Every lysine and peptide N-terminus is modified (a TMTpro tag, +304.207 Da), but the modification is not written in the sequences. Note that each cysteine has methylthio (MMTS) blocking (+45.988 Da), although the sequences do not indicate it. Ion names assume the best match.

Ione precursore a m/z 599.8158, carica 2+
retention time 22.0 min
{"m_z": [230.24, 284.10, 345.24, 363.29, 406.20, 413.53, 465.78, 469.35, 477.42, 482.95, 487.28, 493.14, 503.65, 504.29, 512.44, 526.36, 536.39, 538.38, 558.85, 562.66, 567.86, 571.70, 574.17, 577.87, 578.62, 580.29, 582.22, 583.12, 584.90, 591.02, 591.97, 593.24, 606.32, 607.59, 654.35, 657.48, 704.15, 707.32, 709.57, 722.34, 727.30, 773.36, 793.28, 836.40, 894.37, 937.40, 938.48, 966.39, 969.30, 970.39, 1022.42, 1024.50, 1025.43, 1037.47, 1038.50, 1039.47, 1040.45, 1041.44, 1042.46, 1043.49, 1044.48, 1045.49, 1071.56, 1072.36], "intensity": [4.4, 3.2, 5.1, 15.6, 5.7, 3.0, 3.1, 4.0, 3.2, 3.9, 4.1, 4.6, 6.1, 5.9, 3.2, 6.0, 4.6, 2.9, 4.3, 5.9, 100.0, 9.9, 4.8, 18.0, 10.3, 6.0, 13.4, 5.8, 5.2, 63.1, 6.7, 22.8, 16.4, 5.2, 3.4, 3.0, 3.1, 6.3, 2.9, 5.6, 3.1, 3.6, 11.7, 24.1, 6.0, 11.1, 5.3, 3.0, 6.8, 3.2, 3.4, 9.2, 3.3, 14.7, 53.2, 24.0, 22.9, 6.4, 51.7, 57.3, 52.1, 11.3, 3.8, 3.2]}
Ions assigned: y3 +TSR = 363.29 | y5 +TE = 593.24 | y6 +E = 722.34 | y7 +A = 793.28 | b1 +T = 406.20 | b3 +AE = 606.32 | b4 +T = 707.32 | b5 +E = 836.40 | b6 +T = 937.40 | b7 +S = 1024.50 | y3-H2O = 345.24 | precursor-H2O++ = 591.02 | b6 13C = 938.48 | b7 13C = 1025.43
Proposed sequence: TAETETSR
Posterior probability: 99%
PTMs: only the fixed ones | Chemical formula: C42[13C]7H84N12[15N]2O20 | Calculated monoisotopic mass: 1197.6162 Da | Precursor mass error: +0.7 ppm | Matched intensity: 26% | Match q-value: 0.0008 | Precursor neutral mass: 1197.617 Da

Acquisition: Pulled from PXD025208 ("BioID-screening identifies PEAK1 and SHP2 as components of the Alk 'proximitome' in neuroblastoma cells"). The sample originates from Homo sapiens. Recorded for this sample: strain: neuroblastoma cell line expressing inducible ALK-BirA*; material: cells; extract: streptavidin pull-down of biotinylated proteins. Digestion enzyme: trypsin. Mass spectrometer Orbitrap Fusion Lumos, fragmentation CID. MS2 resolution: low (0.5 m/z tolerance).